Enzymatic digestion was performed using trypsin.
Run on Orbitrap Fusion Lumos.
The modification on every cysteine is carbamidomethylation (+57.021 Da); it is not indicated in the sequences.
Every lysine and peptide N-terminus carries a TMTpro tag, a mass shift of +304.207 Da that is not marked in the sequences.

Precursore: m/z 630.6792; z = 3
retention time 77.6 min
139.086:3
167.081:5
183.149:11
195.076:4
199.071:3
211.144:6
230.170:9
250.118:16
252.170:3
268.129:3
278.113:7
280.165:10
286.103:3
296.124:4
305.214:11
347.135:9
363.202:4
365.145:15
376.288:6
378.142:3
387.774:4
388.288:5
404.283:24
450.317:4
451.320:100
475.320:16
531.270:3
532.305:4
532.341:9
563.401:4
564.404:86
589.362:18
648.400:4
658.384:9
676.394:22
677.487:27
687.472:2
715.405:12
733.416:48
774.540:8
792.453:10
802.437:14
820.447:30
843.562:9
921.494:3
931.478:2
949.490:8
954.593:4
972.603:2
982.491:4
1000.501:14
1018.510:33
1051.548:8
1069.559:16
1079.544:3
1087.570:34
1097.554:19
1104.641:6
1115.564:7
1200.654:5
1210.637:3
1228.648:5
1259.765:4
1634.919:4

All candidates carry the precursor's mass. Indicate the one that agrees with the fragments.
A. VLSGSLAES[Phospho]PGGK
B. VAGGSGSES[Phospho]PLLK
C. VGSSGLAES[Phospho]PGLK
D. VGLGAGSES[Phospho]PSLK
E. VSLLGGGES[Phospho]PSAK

It's B: VAGGSGSES[Phospho]PLLK.

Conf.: 99%
Matched peaks: {"183.149": "int. PL-CO", "211.144": "int. PL", "305.214": "tag ion", "376.288": "a1", "378.142": "int. S[Phospho]PL", "387.774": "y4 2+", "404.283": "b1", "451.320": "y1", "475.320": "b2", "532.341": "b3", "564.404": "y2", "589.362": "b4", "648.400": "a5", "658.384": "b5-H2O", "676.394": "b5", "677.487": "y3", "715.405": "b6-H2O", "733.416": "b6", "774.540": "y4", "792.453": "a7", "802.437": "b7-H2O", "820.447": "b7", "843.562": "y5-H3PO4", "921.494": "a8", "931.478": "b8-H2O", "949.490": "b8", "972.603": "y6-H3PO4", "1018.510": "b9-H3PO4", "1115.564": "b10-H3PO4", "1228.648": "b11-H3PO4"}